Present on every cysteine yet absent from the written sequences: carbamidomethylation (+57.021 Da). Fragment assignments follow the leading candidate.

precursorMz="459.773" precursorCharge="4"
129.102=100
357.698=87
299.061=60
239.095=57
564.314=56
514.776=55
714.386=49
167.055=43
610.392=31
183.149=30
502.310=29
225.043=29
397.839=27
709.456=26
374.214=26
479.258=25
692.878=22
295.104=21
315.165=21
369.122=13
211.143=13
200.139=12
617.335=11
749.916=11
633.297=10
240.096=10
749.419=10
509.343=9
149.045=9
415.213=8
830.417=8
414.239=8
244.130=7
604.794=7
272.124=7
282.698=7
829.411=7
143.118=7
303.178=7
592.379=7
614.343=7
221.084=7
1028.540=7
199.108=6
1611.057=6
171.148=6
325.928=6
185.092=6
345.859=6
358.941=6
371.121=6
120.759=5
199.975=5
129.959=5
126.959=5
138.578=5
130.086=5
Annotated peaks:
- 303.178: y2
- 374.214: y3
- 502.310: y4
- 617.335: y5
- 714.386: y6
- 357.698: y6(2+)
- 829.411: y7
- 415.213: y7(2+)
- 479.258: y8(2+)
- 1028.540: y9
- 514.776: y9(2+)
- 564.314: y10(2+)
- 692.878: y13(2+)
- 749.419: y14(2+)
- 509.343: b5
- 610.392: b6
- 709.456: b7
- 592.379: b6-H2O
- 183.149: int(PL-CO)
- 200.139: int(AK)
- 211.143: int(PL)
- 244.130: int(KD)
- 315.165: int(AKD)
- 749.916: y14(2+) iso1
Peptide candidates:
  KPLIGTVVAKDPDKAQR [very strong, 99%]
Modified residues: none
Formula: C81H142N24O24
Bond coverage: 13 of 16
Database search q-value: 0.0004
Source protein: Cadherin-5 (Cdh5, P55284)
Position in protein: 386-402
Measured neutral mass: 1835.063 Da

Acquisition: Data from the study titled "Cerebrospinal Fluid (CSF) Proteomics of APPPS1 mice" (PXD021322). The sample is from Mus musculus. The study explores proteome changes in the cerebrospinal fluid of APPPS1 transgenic mice, a model of β-amyloidosis, across age and disease. The aim is to relate cerebrospinal fluid protein changes to disease-state microglia signatures. 5 µL CSF denatured in urea/thiourea, reduced with DTT, alkylated with IAA, digested with LysC and trypsin, desalted on C18 StageTips; label-free 270 min nanoLC on 50 cm PepMap C18, Q Exactive top-10 DDA, two technical replicates. Sample conditions: material: cerebrospinal fluid; time: adult. Proteins were cut into peptides with trypsin. Instrument used: Q Exactive. Fragmentation used: HCD.